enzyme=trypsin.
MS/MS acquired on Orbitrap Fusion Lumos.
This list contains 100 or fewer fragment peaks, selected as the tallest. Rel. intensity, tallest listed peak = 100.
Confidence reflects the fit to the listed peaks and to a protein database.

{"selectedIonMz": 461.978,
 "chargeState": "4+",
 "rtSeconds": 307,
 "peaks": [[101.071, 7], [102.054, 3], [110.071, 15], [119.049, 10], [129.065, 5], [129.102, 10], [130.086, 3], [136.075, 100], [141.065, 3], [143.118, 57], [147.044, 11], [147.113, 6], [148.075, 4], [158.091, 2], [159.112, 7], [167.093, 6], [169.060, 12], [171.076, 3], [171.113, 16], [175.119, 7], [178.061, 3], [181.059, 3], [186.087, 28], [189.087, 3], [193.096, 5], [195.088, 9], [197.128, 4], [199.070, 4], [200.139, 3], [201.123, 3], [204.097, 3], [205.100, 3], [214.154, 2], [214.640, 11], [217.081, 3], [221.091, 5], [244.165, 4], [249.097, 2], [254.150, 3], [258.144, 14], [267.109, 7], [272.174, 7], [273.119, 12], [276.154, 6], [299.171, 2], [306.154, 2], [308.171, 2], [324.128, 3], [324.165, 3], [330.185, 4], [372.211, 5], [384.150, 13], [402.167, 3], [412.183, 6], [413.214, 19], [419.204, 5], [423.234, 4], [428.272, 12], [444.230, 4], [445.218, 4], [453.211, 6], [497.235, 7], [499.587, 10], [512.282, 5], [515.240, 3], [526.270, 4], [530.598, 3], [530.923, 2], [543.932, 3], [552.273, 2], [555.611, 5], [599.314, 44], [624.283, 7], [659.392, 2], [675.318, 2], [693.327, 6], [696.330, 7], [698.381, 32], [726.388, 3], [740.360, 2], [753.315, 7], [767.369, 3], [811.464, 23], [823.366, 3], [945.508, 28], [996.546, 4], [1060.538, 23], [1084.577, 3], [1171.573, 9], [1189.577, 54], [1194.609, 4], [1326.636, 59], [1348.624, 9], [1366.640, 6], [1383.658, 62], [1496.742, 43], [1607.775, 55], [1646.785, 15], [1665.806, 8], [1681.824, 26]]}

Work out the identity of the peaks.
175.119 [y1] | 272.174 [y2] | 428.272 [y3] | 214.640 [y3++] | 372.211 [y6++] | 945.508 [y8] | 1060.538 [y9] | 1189.577 [y10] | 1326.636 [y11] | 1383.658 [y12] | 1496.742 [y13] | 499.587 [y13+++] | 1681.824 [y15] | 221.091 [b2] | 158.091 [y1-NH3] | 526.270 [y4-NH3] | 726.388 [y6-NH3] | 1171.573 [y10-H2O] | 1366.640 [y12-NH3] | 740.360 [y13-NH3++] | 1607.775 [y14-NH3] | 193.096 [a2] | 143.118 [internal LG-CO] | 167.093 [internal GH-CO] | 171.076 [internal TS-H2O] | 171.113 [internal LG] | 186.087 [internal GQ] | 189.087 [internal TS] | 195.088 [internal GH] | 199.070 [internal DT-H2O] | 201.123 [internal SL] | 217.081 [internal DT] | 249.097 [internal HE-H2O] | 267.109 [internal HE] | 299.171 [internal GQL] | 308.171 [internal LGH] | 324.128 [internal GHE] | 101.071 [Imm-Q] | 102.054 [Imm-E] | 110.071 [Imm-H] | 136.075 [Imm-Y]

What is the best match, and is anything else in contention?
1) YGQLGHEDTTSLDRPR	99%

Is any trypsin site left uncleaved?
None.

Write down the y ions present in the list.
y1, y2, y3, y6, y8, y9, y10, y11, y12, y13 and y15.